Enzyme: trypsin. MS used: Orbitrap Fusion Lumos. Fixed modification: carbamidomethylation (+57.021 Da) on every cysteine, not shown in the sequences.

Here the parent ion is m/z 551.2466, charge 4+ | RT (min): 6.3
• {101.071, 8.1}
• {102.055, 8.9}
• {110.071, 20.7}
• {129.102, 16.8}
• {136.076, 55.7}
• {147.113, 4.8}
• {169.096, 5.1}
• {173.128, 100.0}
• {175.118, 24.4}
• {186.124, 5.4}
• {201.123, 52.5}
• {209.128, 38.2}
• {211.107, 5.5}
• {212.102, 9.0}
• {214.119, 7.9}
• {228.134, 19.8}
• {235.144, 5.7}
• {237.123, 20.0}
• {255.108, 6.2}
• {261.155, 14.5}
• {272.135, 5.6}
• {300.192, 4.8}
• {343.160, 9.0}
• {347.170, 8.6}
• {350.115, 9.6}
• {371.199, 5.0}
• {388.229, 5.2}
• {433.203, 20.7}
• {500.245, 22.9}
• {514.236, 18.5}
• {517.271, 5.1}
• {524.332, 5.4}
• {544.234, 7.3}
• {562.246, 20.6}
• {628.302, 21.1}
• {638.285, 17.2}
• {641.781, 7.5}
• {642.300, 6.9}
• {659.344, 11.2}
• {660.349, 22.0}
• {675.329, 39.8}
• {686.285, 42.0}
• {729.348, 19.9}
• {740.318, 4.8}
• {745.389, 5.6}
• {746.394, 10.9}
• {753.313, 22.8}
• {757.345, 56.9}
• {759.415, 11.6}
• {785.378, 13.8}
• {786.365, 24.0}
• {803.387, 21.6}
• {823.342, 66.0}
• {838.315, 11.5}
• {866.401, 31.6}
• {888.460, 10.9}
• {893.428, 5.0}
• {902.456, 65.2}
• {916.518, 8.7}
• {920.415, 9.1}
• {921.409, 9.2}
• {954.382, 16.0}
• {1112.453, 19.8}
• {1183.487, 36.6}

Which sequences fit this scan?
DRVEQEYVASAMHGDSHDR
Confidence: 99%

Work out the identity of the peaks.
m/z 175.118: y(1)
m/z 514.236: y(4)
m/z 686.285: y(6)
m/z 823.342: y(7)
m/z 954.382: y(8)
m/z 1112.453: y(10)
m/z 1183.487: y(11)
m/z 641.781: y(12)²⁺
m/z 272.135: b(2)
m/z 371.199: b(3)
m/z 500.245: b(4)
m/z 628.302: b(5)
m/z 757.345: b(6)
m/z 920.415: b(7)
m/z 255.108: b(2)-NH3
m/z 740.318: b(6)-NH3
m/z 729.348: a(6)
m/z 101.071: Q immonium
m/z 102.055: E immonium
m/z 110.071: H immonium
m/z 136.076: Y immonium

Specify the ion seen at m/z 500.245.
The ion observed at m/z 500.245 is b(4). It represents the first 4 residues (DRVE), charge 1+.